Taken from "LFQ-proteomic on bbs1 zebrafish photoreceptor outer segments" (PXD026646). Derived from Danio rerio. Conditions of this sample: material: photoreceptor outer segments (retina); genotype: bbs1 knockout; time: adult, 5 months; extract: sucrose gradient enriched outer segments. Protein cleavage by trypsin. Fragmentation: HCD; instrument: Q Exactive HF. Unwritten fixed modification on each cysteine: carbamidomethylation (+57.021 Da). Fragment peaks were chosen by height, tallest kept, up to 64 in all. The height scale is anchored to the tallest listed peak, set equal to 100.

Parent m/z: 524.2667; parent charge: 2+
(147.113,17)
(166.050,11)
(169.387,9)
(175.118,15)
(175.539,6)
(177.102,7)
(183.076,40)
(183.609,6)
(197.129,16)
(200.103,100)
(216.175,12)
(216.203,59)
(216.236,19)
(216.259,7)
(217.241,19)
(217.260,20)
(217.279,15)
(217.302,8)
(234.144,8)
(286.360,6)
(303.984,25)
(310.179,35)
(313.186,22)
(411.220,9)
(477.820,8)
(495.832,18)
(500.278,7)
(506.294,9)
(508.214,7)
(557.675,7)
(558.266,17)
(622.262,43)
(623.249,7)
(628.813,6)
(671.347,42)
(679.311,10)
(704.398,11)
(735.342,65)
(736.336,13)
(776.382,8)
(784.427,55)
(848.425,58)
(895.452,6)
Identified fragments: y1 = 175.118, y4 = 508.214, y5 = 622.262, y6 = 735.342, y7 = 848.425, b2 = 200.103, b3 = 313.186, y6-CH4SO = 671.347, y7-CH4SO = 784.427, b2-NH3 = 183.076
Proposed sequence: AQILNDM[Oxidation]AR
Estimated confidence: 0.99
Formula: C42H74N14O15S
Precursor error: +0.9 ppm
Intensity explained: 51%
Bonds covered: 5 of 8
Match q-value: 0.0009
From protein: Sodium/potassium/calcium exchanger 1 (slc24a1, A0A8M3AJK7)
Organism: Danio rerio
Residues whose order the peaks leave open: A1-Q2, D6-A8